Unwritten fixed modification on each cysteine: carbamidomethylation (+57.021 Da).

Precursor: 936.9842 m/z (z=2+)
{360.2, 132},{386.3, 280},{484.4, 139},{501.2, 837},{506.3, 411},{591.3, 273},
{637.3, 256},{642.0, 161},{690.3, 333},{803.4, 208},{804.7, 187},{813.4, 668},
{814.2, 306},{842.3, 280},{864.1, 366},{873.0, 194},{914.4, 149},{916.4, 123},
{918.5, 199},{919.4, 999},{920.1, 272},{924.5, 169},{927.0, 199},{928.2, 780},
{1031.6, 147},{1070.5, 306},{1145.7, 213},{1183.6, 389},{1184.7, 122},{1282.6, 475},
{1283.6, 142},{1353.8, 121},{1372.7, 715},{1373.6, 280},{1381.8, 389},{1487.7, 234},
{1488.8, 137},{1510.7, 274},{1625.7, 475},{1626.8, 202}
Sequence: RNDDKNVVEIVVEDTK
How sure: 0.99
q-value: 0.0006
Source protein: Dihydrolipoyl dehydrogenase, mitochondrial (LPD1, P09624)
Taxon: Saccharomyces cerevisiae
Marked peaks:
386.3	b3
501.2	b4
591.3	y5
642.0	b11++
690.3	y6
803.4	y7
813.4	b14++
842.3	b7
864.1	b15++
914.4	y8-H2O
924.5	b8-NH3
928.2	p-H2O++
1031.6	y9
1070.5	b9
1183.6	b10
1184.7	b10 M+1
1282.6	b11
1283.6	b11 M+1
1372.7	y12
1373.6	y12 M+1
1381.8	b12
1487.7	y13
1488.8	y13 M+1
1510.7	b13
1625.7	b14
1626.8	b14 M+1

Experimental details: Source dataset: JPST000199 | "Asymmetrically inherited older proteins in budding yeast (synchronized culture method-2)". The sample under study is from Saccharomyces cerevisiae. Conditions of this sample: run type: fraction series; material: mother cells; time: one synchronized cell cycle from virgin G1 cells; fraction: 4. The enzyme used for digestion was trypsin. Data were collected on LTQ Orbitrap. Fragment tolerance: 0.5 m/z.